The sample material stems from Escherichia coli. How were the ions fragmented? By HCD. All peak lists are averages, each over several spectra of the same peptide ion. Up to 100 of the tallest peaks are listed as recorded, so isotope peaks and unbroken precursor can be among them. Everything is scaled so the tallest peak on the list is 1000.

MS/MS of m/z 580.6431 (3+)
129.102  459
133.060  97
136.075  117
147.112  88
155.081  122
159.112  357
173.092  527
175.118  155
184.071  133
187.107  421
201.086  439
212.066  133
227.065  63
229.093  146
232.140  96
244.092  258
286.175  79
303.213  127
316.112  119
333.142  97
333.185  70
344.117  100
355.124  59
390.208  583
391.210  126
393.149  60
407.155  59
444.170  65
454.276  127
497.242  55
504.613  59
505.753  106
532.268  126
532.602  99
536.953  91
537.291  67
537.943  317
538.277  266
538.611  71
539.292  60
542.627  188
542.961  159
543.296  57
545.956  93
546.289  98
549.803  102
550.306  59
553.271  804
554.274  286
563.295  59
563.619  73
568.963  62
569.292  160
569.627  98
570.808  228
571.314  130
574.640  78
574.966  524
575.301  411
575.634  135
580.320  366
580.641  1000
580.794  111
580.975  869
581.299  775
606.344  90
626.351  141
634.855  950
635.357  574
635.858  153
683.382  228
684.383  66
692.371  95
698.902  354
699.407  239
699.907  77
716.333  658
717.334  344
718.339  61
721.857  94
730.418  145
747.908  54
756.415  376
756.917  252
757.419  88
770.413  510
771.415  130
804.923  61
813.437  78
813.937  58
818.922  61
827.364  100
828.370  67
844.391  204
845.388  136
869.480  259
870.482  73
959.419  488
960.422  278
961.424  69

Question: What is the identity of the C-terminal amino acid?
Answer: K, that is, lysine.

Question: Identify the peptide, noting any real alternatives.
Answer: NNDKGIRPDQALDRK
Conf.: confident

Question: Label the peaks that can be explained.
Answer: 147.11 y1, 303.21 y2, 730.42 y6, 549.80 y9^2+, 606.34 y10^2+, 634.86 y11^2+, 698.90 y12^2+, 756.42 y13^2+, 504.61 y13^3+, 813.44 y14^2+, 542.63 y14^3+, 229.09 b2, 344.12 b3, 505.75 b9^2+, 129.10 y1-18, 747.91 y13-17^2+, 804.92 y14-17^2+, 212.07 b2-17, 497.24 b9-17^2+, 574.64 precursor-18^3+, 574.97 precursor-17^3+, 580.64 precursor^3+, 542.96 y14^3+ 13C, 543.30 y14^3+ 13C2, 550.31 y9^2+ 13C, 575.30 precursor-17^3+ 13C, 575.63 precursor-17^3+ 13C2, 580.98 precursor^3+ 13C, 635.36 y11^2+ 13C, 635.86 y11^2+ 13C2, 699.41 y12^2+ 13C, 699.91 y12^2+ 13C2, 756.92 y13^2+ 13C, 757.42 y13^2+ 13C2, 813.94 y14^2+ 13C